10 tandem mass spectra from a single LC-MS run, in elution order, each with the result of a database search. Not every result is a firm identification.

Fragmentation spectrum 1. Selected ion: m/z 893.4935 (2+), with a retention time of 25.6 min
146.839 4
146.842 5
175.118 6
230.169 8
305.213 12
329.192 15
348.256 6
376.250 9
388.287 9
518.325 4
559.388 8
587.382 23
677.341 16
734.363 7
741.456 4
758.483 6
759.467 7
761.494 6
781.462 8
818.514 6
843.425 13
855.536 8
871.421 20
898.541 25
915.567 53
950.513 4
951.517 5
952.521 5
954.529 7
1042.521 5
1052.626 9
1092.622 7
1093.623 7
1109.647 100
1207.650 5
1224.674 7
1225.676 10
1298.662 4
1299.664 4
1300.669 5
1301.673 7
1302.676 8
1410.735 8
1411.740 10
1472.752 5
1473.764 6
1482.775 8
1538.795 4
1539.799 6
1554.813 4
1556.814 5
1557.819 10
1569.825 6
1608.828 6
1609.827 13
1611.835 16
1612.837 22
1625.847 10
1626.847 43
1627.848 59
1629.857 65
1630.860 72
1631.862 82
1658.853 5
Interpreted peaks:
175.118: y1
305.213: tag ion
329.192: y3
348.256: a1
376.250: b1
587.382: int. PGK[TMTpro]
677.341: b4
734.363: b5
741.456: int. PGK[TMTpro]PG
761.494: y4
818.514: y5
843.425: a6
871.421: b6
898.541: y6-NH3
915.567: y6
1052.626: y7
1092.622: y8-NH3
1093.623: y8-NH3 isotope
1109.647: y8
1207.650: y9-NH3
1224.674: y9
1410.735: y11
1411.740: y11 isotope
Ranking:
1. [TMTpro]-AGEDGHPGK[TMTpro]PGR 99%
Bond coverage: 9 of 11
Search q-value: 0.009

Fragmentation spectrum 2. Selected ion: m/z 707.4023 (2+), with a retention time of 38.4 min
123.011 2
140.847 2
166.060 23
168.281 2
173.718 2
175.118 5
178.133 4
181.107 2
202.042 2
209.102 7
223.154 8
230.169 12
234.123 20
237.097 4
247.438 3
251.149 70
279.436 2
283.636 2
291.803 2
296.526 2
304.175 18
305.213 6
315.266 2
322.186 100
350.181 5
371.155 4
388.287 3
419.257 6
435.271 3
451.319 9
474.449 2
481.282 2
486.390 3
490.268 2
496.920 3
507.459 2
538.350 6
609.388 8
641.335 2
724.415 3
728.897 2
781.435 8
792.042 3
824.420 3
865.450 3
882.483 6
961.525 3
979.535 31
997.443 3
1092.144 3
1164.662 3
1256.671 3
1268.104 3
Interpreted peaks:
181.107: int. HA-CO
209.102: int. HA
223.154: a2
251.149: b2
304.175: b3-H2O
305.213: tag ion
322.186: b3
371.155: int. PTGD
435.271: b4
451.319: y1
490.268: y7++
538.350: y2
609.388: y3
724.415: y4
781.435: y5
865.450: y6-NH3
882.483: y6
961.525: y7-H2O
979.535: y7
Ranking:
1. IHALPTGDASK[TMTpro] 99%
Bond coverage: 9 of 10
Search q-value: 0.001

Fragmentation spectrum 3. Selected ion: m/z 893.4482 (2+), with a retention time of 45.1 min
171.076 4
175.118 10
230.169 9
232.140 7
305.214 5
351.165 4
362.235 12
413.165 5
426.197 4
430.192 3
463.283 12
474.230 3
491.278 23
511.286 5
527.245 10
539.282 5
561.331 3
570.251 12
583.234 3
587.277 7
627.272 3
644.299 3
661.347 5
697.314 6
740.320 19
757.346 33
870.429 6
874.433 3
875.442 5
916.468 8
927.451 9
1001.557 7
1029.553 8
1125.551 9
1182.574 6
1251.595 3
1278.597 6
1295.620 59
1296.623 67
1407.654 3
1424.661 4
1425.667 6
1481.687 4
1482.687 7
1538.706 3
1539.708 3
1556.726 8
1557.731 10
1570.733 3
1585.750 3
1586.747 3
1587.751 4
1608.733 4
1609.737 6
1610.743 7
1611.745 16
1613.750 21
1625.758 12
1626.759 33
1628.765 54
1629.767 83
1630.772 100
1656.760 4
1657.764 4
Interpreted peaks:
175.118: y1
305.214: tag ion
362.235: b1
413.165: int. P[Oxidation]P[Oxidation]GE
426.197: int. P[Oxidation]GPTG
463.283: a2
474.230: y4
491.278: b2
539.282: int. P[Oxidation]GPTGL
570.251: y5-NH3
583.234: int. P[Oxidation]GP[Oxidation]P[Oxidation]GE
587.277: y5
627.272: y6-NH3
644.299: y6
661.347: b4
740.320: y7-NH3
757.346: y7
870.429: y8
916.468: b7
927.451: y9
1001.557: a8
1029.553: b8
1125.551: y11
1182.574: y12
1278.597: y13-NH3
1295.620: y13
1296.623: y13 isotope
1424.661: y14
1425.667: y14 isotope
Ranking:
1. [TMTpro]-GEP[Oxidation]GPTGLP[Oxidation]GP[Oxidation]P[Oxidation]GER 75%

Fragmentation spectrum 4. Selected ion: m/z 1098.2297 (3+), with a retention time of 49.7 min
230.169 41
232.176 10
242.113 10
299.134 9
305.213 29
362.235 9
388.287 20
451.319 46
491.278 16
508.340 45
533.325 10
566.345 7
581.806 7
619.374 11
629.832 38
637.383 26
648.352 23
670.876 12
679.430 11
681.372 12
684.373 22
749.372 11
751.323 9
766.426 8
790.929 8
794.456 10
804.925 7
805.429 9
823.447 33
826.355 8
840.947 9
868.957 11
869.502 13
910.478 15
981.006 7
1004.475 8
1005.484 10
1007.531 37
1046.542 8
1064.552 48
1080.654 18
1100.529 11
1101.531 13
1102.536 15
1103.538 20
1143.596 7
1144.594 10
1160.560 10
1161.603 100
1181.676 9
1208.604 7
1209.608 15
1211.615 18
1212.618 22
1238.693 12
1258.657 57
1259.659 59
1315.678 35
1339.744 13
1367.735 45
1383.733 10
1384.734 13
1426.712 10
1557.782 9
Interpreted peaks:
242.113: int. P[Oxidation]Q
299.134: int. GP[Oxidation]Q
305.213: tag ion
362.235: b1
451.319: y1
491.278: b2
508.340: y2
619.374: y3-H2O
629.832: y10++
637.383: y3
684.373: b8++
749.372: b5
766.426: y4
804.925: b11++
805.429: y5-H2O
823.447: y5
868.957: b13++
910.478: y6
1007.531: y7
1046.542: y8-H2O
1064.552: y8
1161.603: y9
1181.676: b6
1238.693: b7
1258.657: y10
1259.659: y10 isotope
1315.678: y11
1339.744: a8
1367.735: b8
1426.712: y12-NH3
Ranking:
1. [TMTpro]-GESGNK[TMTpro]GEPGSAGP[Oxidation]QGPPGPSGEEGK[TMTpro] 65%
2. [TMTpro]-GESGNK[TMTpro]GEP[Oxidation]GSAGPQGPPGPSGEEGK[TMTpro] 5%
Too few site-determining ions to place the modification firmly.

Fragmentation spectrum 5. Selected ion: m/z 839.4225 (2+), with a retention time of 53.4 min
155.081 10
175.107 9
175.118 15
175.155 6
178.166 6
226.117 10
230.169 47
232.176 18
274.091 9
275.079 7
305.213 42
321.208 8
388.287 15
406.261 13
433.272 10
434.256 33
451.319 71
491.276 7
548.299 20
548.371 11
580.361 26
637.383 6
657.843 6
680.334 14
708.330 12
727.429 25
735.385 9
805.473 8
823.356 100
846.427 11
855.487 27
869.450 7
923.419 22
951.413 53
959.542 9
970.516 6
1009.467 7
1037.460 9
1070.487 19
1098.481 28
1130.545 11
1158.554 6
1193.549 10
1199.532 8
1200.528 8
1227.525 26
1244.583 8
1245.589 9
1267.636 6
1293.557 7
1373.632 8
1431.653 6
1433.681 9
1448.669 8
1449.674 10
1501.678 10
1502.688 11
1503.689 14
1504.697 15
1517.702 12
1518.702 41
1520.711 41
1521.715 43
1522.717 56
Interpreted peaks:
275.079: int. NC[Carbamidomethyl]
305.213: tag ion
406.261: a1
434.256: b1
451.319: y1
548.299: b2
580.361: y2
680.334: a3
708.330: b3
727.429: y3
823.356: b4
855.487: y4
923.419: a5
951.413: b5
970.516: y5
1070.487: a6
1098.481: b6
1130.545: y6
1199.532: a7
1200.528: a7 isotope
1227.525: b7
1244.583: y7
1245.589: y7 isotope
Ranking:
1. [TMTpro]-Q[Deamidated]NC[Carbamidomethyl]DQFEK[TMTpro] 70%
2. [TMTpro]-QN[Deamidated]C[Carbamidomethyl]DQFEK[TMTpro] 30%
Too few site-determining ions to place the modification firmly.

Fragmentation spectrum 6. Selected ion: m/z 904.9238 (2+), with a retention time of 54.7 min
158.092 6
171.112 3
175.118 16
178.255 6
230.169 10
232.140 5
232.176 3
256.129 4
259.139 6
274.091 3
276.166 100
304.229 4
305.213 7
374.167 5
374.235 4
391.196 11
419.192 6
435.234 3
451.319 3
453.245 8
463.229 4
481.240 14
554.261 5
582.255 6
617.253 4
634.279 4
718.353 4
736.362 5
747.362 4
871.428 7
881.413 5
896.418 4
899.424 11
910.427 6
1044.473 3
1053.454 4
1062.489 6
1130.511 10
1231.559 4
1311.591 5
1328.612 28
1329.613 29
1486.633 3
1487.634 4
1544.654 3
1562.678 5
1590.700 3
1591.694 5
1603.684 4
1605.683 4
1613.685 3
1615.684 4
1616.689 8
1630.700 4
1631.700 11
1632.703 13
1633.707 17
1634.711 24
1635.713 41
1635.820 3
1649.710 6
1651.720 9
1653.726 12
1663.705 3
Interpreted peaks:
158.092: y1-NH3
175.118: y1
259.139: y2-NH3
276.166: y2
305.213: tag ion
374.167: y3-NH3
391.196: y3
554.261: int. YYLN
617.253: y5-NH3
634.279: y5
718.353: b4-H2O
736.362: b4
747.362: y6
871.428: a5
881.413: b5-H2O
896.418: parent-NH3++
899.424: b5
910.427: y7
1044.473: b6-H2O
1062.489: b6
1130.511: y9
1231.559: y10
Ranking:
1. [TMTpro]-C[Carbamidomethyl]P[Oxidation]TGYYLNEDTR 90%
Bond coverage: 9 of 11
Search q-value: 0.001

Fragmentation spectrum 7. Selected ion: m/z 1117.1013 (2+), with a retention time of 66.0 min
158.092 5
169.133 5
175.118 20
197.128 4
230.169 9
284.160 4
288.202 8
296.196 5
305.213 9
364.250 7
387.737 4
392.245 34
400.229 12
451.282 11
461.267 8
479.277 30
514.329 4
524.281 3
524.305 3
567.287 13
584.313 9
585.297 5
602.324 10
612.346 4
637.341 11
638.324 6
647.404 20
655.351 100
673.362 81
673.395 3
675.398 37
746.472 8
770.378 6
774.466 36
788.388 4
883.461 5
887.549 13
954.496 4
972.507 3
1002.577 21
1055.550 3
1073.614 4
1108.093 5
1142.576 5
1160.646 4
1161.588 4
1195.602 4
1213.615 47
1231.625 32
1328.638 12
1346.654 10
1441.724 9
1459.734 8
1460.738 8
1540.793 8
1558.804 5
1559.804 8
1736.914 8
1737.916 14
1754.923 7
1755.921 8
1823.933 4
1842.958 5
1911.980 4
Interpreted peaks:
158.092: y1-NH3
169.133: int. PV-CO
175.118: y1
197.128: int. PV
284.160: int. SPV
288.202: y2
296.196: int. PVV
305.213: tag ion
364.250: a1
392.245: b1
451.282: a2
461.267: b2-H2O
479.277: b2
524.305: int. PVVID
584.313: y5-H2O
585.297: y5-NH3
602.324: y5
647.404: a4
655.351: y6-H2O
673.362: y6
675.398: b4
746.472: a5
770.378: y7-H2O
774.466: b5
788.388: y7
883.461: y8-H2O
887.549: b6
954.496: y9-H2O
972.507: y9
1002.577: b7
1055.550: y10-H2O
1073.614: b8
1108.093: parent-H2O++
1142.576: y11-H2O
1160.646: b9
1213.615: y12-H2O
1231.625: y12
1328.638: y13-H2O
1346.654: y13
1441.724: y14-H2O
1459.734: y14
1460.738: y14 isotope
1540.793: y15-H2O
1558.804: y15
1559.804: y15 isotope
1736.914: y17-H2O
1737.916: y17-H2O isotope
1754.923: y17
1755.921: y17 isotope
1823.933: y18-H2O
Ranking:
1. [TMTpro]-SSPVVIDASTAIDAP[Oxidation]SNLR 70%

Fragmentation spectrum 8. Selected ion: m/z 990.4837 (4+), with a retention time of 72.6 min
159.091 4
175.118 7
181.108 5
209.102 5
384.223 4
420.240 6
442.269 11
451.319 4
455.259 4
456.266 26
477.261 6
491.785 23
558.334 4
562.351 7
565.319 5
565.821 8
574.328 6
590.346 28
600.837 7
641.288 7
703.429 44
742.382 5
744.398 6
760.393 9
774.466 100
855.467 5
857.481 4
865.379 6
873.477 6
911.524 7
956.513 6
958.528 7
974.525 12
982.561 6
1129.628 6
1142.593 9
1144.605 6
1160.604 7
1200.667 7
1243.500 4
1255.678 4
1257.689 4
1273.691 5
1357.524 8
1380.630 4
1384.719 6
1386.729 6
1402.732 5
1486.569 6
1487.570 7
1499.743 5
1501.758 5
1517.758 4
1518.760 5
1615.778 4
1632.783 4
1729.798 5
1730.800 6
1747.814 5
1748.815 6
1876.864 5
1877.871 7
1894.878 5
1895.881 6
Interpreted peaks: none
Ranking: none found

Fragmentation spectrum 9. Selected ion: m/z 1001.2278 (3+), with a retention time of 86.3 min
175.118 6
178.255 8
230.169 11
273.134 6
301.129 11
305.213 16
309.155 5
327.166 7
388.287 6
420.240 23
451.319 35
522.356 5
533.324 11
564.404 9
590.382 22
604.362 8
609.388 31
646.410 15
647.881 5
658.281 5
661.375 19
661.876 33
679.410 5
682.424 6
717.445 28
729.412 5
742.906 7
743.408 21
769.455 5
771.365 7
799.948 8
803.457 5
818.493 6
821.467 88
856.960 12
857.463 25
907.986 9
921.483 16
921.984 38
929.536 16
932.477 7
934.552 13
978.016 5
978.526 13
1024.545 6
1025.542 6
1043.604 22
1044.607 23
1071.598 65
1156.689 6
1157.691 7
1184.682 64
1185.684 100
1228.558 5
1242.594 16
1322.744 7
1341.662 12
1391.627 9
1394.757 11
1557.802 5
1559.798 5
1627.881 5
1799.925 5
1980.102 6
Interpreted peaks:
273.134: int. HY-CO
301.129: int. HY
305.213: tag ion
420.240: b1
451.319: y1
522.356: y2
533.324: b2
609.388: y3
646.410: b3
661.375: b10++
717.445: b4
742.906: b11++
803.457: y5-H2O
818.493: b5
821.467: y5
856.960: b13++
921.483: b14++
934.552: y6
978.016: b15++
978.526: b15++ isotope
1043.604: a8
1044.607: a8 isotope
1071.598: b8
1156.689: a9
1157.691: a9 isotope
1184.682: b9
Ranking:
1. [TMTpro]-DILATN[Ammonia-loss]GVIHYIDELLIPDSAK[TMTpro] 70%

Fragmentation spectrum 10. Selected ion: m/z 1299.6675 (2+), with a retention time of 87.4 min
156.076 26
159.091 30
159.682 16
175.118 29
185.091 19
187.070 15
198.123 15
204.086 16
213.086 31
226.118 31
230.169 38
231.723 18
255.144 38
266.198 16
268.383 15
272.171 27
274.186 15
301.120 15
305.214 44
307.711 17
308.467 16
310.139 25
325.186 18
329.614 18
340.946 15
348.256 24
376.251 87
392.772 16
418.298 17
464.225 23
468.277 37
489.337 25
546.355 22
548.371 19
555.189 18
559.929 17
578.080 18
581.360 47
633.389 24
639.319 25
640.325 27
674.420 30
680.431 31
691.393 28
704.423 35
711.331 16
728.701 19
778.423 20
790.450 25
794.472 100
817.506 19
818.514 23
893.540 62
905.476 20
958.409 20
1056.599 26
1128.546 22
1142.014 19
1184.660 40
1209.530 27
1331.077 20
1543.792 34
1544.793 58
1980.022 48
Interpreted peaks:
175.118: y1
255.144: y2-NH3
272.171: y2
305.214: tag ion
348.256: a1
376.251: b1
489.337: b2
546.355: b3
633.389: b4
639.319: y6-H2O
704.423: b5
817.506: b6
1128.546: y10-H2O
Ranking:
1. [TMTpro]-ALGSAIEYTIENVFESAP[Oxidation]NPR 35%

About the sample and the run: The sample under study is from Homo sapiens. The study asks whether the natural product sanglifehrin A, which targets the collagen chaperone cyclophilin B, reduces collagen secretion by activated myofibroblasts. The secreted proteins of TGF-beta1-stimulated IMR-90 lung fibroblasts, with and without sanglifehrin A, were profiled by TMT-labelled quantitative proteomics. Each run holds a fraction of one multiplexed pool. Sample conditions: strain: IMR-90; material: lung fibroblast culture supernatant (secretome); method: TMT multiplexed, Orbitrap Fusion Lumos; extract: tryptic peptides. enzyme=trypsin.